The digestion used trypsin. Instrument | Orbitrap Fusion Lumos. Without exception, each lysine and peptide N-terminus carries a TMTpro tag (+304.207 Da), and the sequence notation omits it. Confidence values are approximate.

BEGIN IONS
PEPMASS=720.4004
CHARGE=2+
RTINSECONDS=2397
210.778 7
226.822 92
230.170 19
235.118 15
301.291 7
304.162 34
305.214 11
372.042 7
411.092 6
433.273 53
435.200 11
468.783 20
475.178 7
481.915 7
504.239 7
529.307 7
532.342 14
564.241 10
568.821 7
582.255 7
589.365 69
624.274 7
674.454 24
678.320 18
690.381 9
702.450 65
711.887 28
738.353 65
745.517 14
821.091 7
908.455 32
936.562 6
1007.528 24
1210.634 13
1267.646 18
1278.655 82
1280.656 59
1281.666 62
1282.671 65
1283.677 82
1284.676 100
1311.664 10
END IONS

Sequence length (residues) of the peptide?
Number of residues: 10.

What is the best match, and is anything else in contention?
1. QVGIPHAEER: near certain

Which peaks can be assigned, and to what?
304.16 y2 | 305.21 intact tag | 433.27 b1 | 435.20 int. PHAE | 468.78 b6++ | 504.24 y4 | 532.34 b2 | 564.24 int. PHAEE | 568.82 b8++ | 589.37 b3 | 624.27 y5-NH3 | 674.45 a4 | 702.45 b4 | 711.89 p-NH3++ | 738.35 y6 | 908.46 y8 | 936.56 b6 | 1007.53 y9

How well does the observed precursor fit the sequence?
From the calculated m/z, 720.3999, an error of +0.6 ppm follows.

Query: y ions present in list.
y2, y4, y6, y8 and y9.